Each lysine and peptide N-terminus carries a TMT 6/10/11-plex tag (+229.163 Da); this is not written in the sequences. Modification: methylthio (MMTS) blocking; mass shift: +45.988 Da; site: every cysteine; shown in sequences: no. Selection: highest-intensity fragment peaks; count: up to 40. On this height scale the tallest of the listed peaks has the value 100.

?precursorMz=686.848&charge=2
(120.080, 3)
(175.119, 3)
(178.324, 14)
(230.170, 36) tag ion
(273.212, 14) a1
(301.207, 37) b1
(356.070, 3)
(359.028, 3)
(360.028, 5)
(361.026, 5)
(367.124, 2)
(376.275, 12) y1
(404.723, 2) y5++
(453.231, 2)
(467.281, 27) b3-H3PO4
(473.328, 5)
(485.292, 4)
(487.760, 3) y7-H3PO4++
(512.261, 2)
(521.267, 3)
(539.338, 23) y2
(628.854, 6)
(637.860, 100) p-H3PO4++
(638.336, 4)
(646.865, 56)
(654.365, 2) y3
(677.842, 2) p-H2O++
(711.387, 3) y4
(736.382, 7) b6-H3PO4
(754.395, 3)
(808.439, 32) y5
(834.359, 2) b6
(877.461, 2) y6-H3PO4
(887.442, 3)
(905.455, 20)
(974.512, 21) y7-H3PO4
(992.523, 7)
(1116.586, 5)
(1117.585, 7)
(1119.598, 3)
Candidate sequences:
* APS(ph)PGDYK, probability 99%
Chemical formula: C53[13C]8H96N11[15N]2O20P | Intensity explained: 66% | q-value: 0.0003 | Protein: Myeloid/lymphoid or mixed-lineage leukemia; translocated to, 6 (Mllt6, B1AR10) | Species: Mus musculus | Observed mass: 1371.681 Da

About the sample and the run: The sample is from Mus musculus. Experimental condition: strain: C57BL/6J; material: quadriceps muscle; extract: TiO2 phosphopeptide enrichment (acetyl-lysine flow-through); sex: female; mixed groups: young, aged, aged + Corylin, pooled reference. Digested with trypsin. Acquisition was done on Orbitrap Fusion Lumos.